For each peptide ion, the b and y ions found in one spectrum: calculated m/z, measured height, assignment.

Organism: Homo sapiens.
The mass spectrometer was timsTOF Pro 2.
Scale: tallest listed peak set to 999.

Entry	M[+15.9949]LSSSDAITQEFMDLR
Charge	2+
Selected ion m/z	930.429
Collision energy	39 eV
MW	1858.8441
# Product m/z	intensity	assignment
261.127	707	b2
288.203	889	y2
348.159	853	b3
403.230	792	y3
435.191	634	b4
534.270	695	y4
637.250	646	b6
681.339	341	y5
708.287	828	b7
810.381	999	y6
821.371	658	b8
922.419	695	b9
938.440	402	y7
1039.488	573	y8
1050.477	548	b10
1152.572	341	y9
1179.520	329	b11
1223.609	621	y10
1326.588	366	b12
1338.636	158	y11
1457.629	256	b13
1599.732	329	y14

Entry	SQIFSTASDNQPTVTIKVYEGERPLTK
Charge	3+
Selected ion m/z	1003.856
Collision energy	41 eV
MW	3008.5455
# Product m/z	intensity	assignment
216.098	999	b2
329.182	609	b3
476.250	695	b4
563.282	609	b5
664.330	828	b6
716.912	621	y12^2+
735.367	463	b7
800.462	609	y7
822.399	329	b8
867.493	719	y15^2+
929.505	487	y8
937.426	134	b9
980.049	524	y17^2+
1037.071	731	y18^2+
1092.568	244	y9
1138.100	560	y20^2+
1173.619	658	y21^2+
1179.528	122	b11
1224.142	975	y22^2+
1267.658	512	y23^2+
1319.732	317	y11
1341.193	755	y24^2+
1381.703	390	b25^2+

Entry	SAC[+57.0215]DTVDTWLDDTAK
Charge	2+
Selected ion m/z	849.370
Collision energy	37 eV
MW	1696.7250
# Product m/z	intensity	assignment
319.107	423	b3
319.198	317	y3
434.134	708	b4
434.225	380	y4
535.182	782	b5
549.251	671	y5
634.250	602	b6
662.336	307	y6
749.277	222	b7
848.415	999	y7
850.325	444	b8
949.463	476	y8
1036.404	53	b9
1064.490	803	y9
1149.488	349	b10
1163.558	185	y10
1264.515	338	b11
1264.606	312	y11
1379.542	275	b12
1379.633	592	y12
1480.590	190	b13
1539.663	254	y13